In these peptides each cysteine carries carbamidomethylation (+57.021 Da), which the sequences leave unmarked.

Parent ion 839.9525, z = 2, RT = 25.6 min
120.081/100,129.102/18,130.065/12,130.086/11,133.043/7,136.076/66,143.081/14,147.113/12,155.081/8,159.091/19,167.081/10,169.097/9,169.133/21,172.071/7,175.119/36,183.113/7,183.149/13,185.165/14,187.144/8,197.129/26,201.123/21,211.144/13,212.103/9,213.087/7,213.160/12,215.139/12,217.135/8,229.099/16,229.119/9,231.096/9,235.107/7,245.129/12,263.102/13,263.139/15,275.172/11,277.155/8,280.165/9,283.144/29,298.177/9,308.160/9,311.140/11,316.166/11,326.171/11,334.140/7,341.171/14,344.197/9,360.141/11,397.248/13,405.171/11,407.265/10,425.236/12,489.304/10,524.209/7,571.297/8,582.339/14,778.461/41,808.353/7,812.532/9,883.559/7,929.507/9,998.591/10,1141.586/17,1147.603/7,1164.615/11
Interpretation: AAFDYLDAPILTIAGK
Match confidence: near certain, 99%
Modifications: none
Mass error: -4.4 ppm
Precursor neutral mass: 1677.890 Da
Peaks accounted for:
120.081: immonium F
136.076: immonium Y
129.102: y1-H2O+
143.081: b2+
147.113: y1+
275.172: y3+
405.171: b4+
130.086: y1-NH3+
489.304: y5+
998.591: y10+
812.532: y8+
334.140: AFD internal
883.559: y9+

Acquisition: Cleavage enzyme: trypsin. How were the spectra acquired? On Q Exactive, using HCD.